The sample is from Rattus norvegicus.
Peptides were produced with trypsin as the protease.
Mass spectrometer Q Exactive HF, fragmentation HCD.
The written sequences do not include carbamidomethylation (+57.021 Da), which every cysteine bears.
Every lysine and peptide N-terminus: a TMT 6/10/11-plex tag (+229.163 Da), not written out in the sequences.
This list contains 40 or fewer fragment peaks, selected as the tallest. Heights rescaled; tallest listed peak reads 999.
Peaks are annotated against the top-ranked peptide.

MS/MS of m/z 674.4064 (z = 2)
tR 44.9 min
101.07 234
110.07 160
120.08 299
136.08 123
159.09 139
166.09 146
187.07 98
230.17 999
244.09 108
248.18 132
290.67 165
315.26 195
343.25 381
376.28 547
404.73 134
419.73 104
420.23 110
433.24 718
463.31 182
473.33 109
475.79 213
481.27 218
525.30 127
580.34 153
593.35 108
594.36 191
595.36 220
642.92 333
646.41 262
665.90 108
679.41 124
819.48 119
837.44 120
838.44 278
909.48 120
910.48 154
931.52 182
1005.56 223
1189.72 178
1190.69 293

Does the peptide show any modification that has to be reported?
No, there is none to report.

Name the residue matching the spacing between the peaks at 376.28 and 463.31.
Subtraction gives 87.03, which matches the residue mass of serine (S) (87.03).

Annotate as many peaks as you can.
159.09 immonium W; 230.17 whole tag; 315.26 a1; 343.25 b1; 376.28 y1; 463.31 y2; 665.90 prec-NH3++; 819.48 y5; 1005.56 y6

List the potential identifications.
LWNLESK
Probability correct: 0.98

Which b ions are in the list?
b1.

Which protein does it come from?
Striatin (Strn, P70483), residues 732 to 738.